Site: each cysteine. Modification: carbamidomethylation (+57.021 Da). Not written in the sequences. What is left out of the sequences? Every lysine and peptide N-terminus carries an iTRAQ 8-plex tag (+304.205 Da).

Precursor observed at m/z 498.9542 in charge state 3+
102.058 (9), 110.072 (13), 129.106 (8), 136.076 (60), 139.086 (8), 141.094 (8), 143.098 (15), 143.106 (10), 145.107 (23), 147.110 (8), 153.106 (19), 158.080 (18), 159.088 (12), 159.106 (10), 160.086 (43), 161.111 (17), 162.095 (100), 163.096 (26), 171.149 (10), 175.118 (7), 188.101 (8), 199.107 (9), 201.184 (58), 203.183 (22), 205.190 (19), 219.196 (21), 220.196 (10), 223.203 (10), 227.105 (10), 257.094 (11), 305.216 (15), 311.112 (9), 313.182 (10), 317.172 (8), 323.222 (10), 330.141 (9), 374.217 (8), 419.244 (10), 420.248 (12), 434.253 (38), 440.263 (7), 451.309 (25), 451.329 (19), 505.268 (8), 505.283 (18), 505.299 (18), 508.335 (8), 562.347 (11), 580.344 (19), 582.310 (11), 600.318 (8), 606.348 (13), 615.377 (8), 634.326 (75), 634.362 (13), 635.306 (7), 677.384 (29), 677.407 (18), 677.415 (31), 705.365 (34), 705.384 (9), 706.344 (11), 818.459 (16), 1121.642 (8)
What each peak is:
* 451.309 = y1
* 677.415 = y3
* 434.253 = b1
* 505.299 = b2
* 634.326 = b3
* 705.365 = b4
* 818.459 = b5
* 562.347 = y2-H2O
* 606.348 = a3
Best hit: EAEALPEK 0.98
Formula: C52[13C]14H111N15[15N]2O21 | Calculated monoisotopic mass: 1493.8551 Da | Precursor mass error: -9.6 ppm | Backbone bonds with an ion: 6 of 7 | Precursor neutral mass: 1493.841 Da

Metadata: Species: Felis catus. Experimental condition: time: 7 days post-infection. For digestion, trypsin was used. MS/MS acquired on TripleTOF 5600.